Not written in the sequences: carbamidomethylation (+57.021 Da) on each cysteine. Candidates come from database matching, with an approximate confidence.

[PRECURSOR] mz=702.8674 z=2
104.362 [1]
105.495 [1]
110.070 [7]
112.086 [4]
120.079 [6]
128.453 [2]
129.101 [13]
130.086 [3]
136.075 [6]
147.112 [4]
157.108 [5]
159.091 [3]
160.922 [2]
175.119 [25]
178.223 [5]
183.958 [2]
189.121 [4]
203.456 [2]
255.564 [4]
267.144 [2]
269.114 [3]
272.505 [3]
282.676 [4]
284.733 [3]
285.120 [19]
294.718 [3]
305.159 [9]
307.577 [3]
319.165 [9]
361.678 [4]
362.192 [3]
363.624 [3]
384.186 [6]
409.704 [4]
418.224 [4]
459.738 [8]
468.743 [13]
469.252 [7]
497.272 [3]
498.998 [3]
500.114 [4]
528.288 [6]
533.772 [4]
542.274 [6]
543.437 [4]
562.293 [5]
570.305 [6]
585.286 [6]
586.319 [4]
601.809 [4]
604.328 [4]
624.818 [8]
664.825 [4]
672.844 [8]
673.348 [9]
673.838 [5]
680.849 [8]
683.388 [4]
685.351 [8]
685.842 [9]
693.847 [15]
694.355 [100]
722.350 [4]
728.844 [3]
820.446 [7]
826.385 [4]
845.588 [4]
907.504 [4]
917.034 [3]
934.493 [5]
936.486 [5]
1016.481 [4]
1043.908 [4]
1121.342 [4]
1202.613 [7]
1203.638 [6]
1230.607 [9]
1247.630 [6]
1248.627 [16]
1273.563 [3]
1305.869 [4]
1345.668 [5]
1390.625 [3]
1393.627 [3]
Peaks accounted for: 175.119 (y1), 469.252 (y3), 570.305 (y4), 683.388 (y5), 820.446 (y6), 934.493 (y7), 1248.627 (y9), 624.818 (y9^2+), 585.286 (b4), 722.350 (b5), 361.678 (b5^2+), 418.224 (b6^2+), 936.486 (b7), 468.743 (b7^2+), 542.274 (b8^2+), 1230.607 (b9), 157.108 (y1-H2O), 305.159 (y2-NH3), 409.704 (b6-NH3^2+), 459.738 (b7-H2O^2+), 533.772 (b8-NH3^2+), 694.355 (parent-NH3^2+), 110.070 (imm(H)), 112.086 (imm(R-NH3)), 120.079 (imm(F)), 159.091 (imm(W))
Suggested sequence: RWQNHLTFFR (confidence 99%)
Explained intensity: 49% | Cleavages seen: 8 of 9 | Order taken from the database: W2-Q3

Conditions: Peptide fragmentation: HCD. The peptides are synthetic standards.